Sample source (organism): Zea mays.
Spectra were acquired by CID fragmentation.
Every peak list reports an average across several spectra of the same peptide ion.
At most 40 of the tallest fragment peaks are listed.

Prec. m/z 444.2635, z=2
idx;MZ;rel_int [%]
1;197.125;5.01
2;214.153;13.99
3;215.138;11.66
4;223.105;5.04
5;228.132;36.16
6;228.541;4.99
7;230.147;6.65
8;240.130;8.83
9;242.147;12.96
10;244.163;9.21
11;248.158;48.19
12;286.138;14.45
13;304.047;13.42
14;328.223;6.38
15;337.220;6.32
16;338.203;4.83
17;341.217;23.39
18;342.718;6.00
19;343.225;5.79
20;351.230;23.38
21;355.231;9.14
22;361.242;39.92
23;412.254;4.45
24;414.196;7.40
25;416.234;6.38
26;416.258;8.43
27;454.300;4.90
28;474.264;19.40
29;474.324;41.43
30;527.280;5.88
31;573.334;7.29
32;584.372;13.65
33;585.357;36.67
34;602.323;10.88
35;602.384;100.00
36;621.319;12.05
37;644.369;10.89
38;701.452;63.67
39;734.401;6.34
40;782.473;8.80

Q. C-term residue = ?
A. Lysine, symbol K.

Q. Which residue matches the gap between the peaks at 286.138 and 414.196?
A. A residue mass of 128.059, that of glutamine (Q), matches the observed gap of 128.058.

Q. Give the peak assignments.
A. {"248.158": "y2 +TK", "361.242": "y3 +I", "474.324": "y4 +I", "602.384": "y5 +Q", "701.452": "y6 +V", "351.230": "y6^2", "286.138": "b3 +DAV", "414.196": "b4 +Q", "527.280": "b5 +I", "230.147": "y2-18", "584.372": "y5-18", "585.357": "y5-17", "342.718": "y6-17^2", "197.125": "internal IT-18", "214.153": "internal QI-28", "215.138": "internal IT", "228.132": "internal VQ", "242.147": "internal QI", "328.223": "internal IIT", "341.217": "internal VQI", "355.231": "internal QII", "412.254": "internal AVQI", "454.300": "internal VQII"}

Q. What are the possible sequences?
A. DAVQIITK 0.99

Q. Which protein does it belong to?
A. Phosphoglucomutase, cytoplasmic 1 (P93804), residues 70 to 77; number of other genes with the same peptide: 1.

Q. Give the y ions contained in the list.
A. y2, y3, y4, y5 and y6.

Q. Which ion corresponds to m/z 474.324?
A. You are looking at y4 at m/z 474.324, which corresponds to the last 4 residues (IITK), charge 1+.

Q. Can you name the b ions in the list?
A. b3, b4 and b5.